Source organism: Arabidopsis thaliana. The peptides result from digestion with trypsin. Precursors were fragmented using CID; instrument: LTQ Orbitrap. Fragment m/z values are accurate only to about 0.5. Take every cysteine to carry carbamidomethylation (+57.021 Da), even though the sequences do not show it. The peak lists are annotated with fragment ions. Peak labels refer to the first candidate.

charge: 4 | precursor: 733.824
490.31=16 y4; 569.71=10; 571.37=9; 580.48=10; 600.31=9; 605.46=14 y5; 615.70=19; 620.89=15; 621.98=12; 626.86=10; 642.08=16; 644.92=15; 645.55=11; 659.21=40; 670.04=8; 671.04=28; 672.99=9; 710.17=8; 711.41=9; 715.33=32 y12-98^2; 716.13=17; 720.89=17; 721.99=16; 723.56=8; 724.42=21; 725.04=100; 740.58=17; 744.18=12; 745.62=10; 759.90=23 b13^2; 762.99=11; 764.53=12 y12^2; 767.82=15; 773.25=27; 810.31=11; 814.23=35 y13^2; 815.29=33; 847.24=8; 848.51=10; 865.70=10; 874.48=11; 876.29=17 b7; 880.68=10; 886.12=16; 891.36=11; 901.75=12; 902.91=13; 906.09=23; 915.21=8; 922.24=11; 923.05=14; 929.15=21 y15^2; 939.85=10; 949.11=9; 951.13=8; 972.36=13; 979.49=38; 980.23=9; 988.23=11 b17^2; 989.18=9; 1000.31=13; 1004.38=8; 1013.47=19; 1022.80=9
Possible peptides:
1. MEPEELM(+15.99)LSTEVIGQRDS(+79.97)WDLSDR [55%]
2. M(+15.99)EPEELMLSTEVIGQRDS(+79.97)WDLSDR [30%]
3. MEP(+15.99)EELMLSTEVIGQRDS(+79.97)WDLSDR [5%]
Localization is not certain.
Precursor neutral mass: 2931.267 Da